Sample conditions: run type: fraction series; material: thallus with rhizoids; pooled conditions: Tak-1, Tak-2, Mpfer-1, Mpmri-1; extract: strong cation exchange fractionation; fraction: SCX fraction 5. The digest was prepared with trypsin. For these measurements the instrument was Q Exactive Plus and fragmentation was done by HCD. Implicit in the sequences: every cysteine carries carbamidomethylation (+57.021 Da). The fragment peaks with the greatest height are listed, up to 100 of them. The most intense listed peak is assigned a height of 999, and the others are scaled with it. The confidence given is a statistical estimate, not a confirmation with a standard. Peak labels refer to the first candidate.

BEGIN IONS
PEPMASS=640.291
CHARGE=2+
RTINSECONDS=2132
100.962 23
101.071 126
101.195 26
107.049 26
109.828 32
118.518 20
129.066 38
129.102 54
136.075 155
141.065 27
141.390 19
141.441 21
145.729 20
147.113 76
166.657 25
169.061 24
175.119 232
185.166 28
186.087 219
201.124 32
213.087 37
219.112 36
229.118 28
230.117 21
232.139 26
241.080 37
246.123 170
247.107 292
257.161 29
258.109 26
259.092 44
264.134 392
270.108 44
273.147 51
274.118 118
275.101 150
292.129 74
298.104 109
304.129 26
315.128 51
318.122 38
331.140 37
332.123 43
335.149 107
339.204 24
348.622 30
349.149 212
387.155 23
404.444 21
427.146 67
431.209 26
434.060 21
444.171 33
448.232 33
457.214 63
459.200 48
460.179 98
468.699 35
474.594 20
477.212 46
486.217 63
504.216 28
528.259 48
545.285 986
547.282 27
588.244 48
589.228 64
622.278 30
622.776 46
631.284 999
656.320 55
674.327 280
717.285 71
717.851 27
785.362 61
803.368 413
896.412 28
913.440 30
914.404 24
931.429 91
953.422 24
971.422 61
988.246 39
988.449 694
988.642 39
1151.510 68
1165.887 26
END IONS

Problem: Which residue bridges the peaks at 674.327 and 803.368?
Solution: A residue mass of 129.043, that of glutamate (E), matches the observed gap of 129.041.

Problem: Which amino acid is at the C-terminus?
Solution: Arginine [R].

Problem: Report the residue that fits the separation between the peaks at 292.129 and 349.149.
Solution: The interval measures 57.020 and matches glycine (G), residue mass 57.021.

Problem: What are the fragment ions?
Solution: 175.119 [y1]; 335.149 [y2]; 448.232 [y3]; 545.285 [y4]; 674.327 [y5]; 803.368 [y6]; 931.429 [y7]; 988.449 [y8]; 1151.510 [y9]; 292.129 [b2]; 349.149 [b3]; 477.212 [b4]; 318.122 [y2-NH3]; 431.209 [y3-NH3]; 528.259 [y4-NH3]; 656.320 [y5-H2O]; 785.362 [y6-H2O]; 914.404 [y7-NH3]; 457.214 [y7-H2O 2+]; 971.422 [y8-NH3]; 486.217 [y8-NH3 2+]; 274.118 [b2-H2O]; 275.101 [b2-NH3]; 331.140 [b3-H2O]; 332.123 [b3-NH3]; 459.200 [b4-H2O]; 460.179 [b4-NH3]; 588.244 [b5-H2O]; 589.228 [b5-NH3]; 717.285 [b6-H2O]; 101.071 [a1]; 264.134 [a2]; 631.284 [prec-H2O 2+]; 186.087 [int(GQ)]; 241.080 [int(EE-H2O)]; 258.109 [int(QE)]; 259.092 [int(EE)]; 315.128 [int(GQE)]; 444.171 [int(GQEE)]; 136.075 [Imm-Y]

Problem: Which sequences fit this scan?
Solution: QYGQEEPLCR
Match confidence: very strong

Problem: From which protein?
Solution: CCT-theta (AXG93_3893s1050, A0A176WA26), residues 268 to 277 (other genes whose proteins hold it: 1).

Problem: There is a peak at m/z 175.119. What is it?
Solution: For m/z 175.119, the assignment is y1: the last residue (R), charge 1+.

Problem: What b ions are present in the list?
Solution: b2, b3 and b4.

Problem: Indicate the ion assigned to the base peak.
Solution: m/z 631.284 represents prec-H2O 2+, namely the whole peptide after loss of water.